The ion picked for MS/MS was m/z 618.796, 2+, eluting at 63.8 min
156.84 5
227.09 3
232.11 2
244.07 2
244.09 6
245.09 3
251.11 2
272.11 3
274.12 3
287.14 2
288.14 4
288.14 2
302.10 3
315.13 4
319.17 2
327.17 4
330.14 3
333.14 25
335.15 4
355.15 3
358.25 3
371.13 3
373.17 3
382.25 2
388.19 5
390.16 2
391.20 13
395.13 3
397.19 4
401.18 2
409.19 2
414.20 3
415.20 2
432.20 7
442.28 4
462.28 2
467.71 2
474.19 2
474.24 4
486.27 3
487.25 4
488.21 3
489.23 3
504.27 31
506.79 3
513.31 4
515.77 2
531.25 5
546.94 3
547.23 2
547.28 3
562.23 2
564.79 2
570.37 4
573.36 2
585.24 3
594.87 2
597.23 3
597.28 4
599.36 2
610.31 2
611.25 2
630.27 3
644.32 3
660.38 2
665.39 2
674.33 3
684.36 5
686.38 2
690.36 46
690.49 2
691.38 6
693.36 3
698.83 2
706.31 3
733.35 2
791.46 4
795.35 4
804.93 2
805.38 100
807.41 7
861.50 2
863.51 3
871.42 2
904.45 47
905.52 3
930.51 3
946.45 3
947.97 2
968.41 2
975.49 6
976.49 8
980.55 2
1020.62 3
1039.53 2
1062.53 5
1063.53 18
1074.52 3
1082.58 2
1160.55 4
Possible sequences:
1. SSSAVDWLSER, 0.99
Molecular formula: C52H81N15O20; Share of listed intensity explained: 54%; Bond coverage: 7 of 10; Measured neutral mass: 1235.577 Da; Order not fixed by the main ion series: S9-R11
Fragment ions:
- 805.38: y_6
- 904.45: y_7
- 690.36: y_5
- 504.27: y_4
- 333.14: b_4
- 391.20: y_3
- 432.20: b_5
- 975.49: y_8
- 244.09: b_3-H2O
- 1062.53: y_9
- 487.25: y_4-NH3
- 315.13: b_4-H2O
- 373.17: internal SAVD
- 414.20: b_5-H2O
- 486.27: y_4-H2O
- 547.23: b_6
- 287.14: y_2-NH3
- 415.20: internal DWL

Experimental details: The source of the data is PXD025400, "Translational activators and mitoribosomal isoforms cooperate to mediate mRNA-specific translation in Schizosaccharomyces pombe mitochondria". The specimen is from Schizosaccharomyces pombe 927. The protease here was trypsin. Spectra from timsTOF Pro.